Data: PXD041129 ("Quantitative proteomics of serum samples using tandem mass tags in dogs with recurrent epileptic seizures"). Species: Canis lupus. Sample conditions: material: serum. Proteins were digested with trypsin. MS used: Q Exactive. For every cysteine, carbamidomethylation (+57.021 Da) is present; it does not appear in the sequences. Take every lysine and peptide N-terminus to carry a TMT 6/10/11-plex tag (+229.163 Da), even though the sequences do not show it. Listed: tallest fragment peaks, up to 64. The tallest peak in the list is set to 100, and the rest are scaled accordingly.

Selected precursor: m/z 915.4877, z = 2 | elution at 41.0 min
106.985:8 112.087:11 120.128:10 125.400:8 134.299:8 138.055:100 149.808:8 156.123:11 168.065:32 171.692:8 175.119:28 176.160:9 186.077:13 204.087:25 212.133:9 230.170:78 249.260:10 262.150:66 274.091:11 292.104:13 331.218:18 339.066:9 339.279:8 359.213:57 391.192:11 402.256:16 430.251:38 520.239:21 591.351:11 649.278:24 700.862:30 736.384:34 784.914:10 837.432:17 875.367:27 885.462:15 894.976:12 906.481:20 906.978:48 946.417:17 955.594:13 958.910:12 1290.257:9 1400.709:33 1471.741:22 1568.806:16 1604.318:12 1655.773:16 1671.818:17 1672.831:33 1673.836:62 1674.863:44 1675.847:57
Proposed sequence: EAPKAPEEEESR, confident, 99%
Mods: only the fixed ones
Calculated monoisotopic mass: 1828.9573 Da
Precursor error: +2.0 ppm
Matched intensity: 52%
Backbone bonds with an ion: 9 of 11
Measured neutral mass: 1828.961 Da
Order taken from the database: P3-K4, P6-E7
Fragment assignments:
| m/z | ion |
|---|---|
| 230.170 | cleaved tag |
| 262.150 | y2 |
| 359.213 | b1 |
| 906.978 | precursor-NH3^2 |
| 430.251 | b2 |
| 736.384 | y11^2 |
| 1400.709 | y10 |
| 700.862 | y10^2 |
| 175.119 | y1 |
| 875.367 | y7 |
| 649.278 | y5 |
| 1471.741 | y11 |
| 520.239 | y4 |
| 906.481 | precursor-H2O^2 |
| 331.218 | a1 |
| 946.417 | y8 |
| 1568.806 | b10 |
| 402.256 | a2 |
| 955.594 | b5 |
| 591.351 | b7^2 |
| 391.192 | y3 |
| 112.087 | imm(R-NH3) |
| 784.914 | b10^2 |